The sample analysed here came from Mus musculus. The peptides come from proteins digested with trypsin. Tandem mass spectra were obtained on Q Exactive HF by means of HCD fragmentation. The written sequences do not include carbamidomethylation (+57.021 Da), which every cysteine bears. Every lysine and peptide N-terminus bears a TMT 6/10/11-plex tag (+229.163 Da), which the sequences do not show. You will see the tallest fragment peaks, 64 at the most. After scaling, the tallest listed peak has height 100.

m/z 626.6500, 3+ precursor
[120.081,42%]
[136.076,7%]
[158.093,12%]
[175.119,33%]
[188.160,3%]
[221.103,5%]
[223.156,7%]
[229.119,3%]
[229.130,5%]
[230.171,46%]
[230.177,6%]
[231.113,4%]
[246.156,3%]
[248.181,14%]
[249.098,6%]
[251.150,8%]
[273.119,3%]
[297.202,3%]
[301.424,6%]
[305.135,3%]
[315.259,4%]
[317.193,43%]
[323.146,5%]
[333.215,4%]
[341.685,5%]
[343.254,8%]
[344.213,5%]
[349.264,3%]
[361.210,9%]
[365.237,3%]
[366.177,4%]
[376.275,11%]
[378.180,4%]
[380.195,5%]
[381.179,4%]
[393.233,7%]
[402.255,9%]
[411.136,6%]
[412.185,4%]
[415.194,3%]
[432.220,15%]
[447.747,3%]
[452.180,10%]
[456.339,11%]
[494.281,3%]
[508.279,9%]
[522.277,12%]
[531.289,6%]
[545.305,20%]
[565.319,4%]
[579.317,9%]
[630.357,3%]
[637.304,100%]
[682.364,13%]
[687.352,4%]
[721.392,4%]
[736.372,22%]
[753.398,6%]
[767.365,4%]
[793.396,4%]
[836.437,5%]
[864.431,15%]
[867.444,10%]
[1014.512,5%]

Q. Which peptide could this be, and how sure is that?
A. YEDVQFGQHLDAAR (99%)

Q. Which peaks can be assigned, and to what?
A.
b3 637.304
intact tag 230.171
y3 317.193
immonium F 120.081
y1 175.119
b4 736.372
y5 545.305
b5 864.431
y4 432.220
y6 682.364
b2 522.277
y1-NH3 158.093
y8 867.444
int. HL 251.150
int. HL-CO 223.156
b1 393.233
immonium Y 136.076
y9 1014.512
a5 836.437
int. GQH 323.146
y2-NH3 229.130
y6++ 341.685
int. HLD 366.177
y7-NH3 793.396
y4-NH3 415.194
a1 365.237
int. LD 229.119
a2 494.281
y2 246.156

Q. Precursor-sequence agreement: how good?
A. Against the calculated m/z of 626.6496, the error is +0.6 ppm.

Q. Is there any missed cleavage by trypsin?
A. There are none.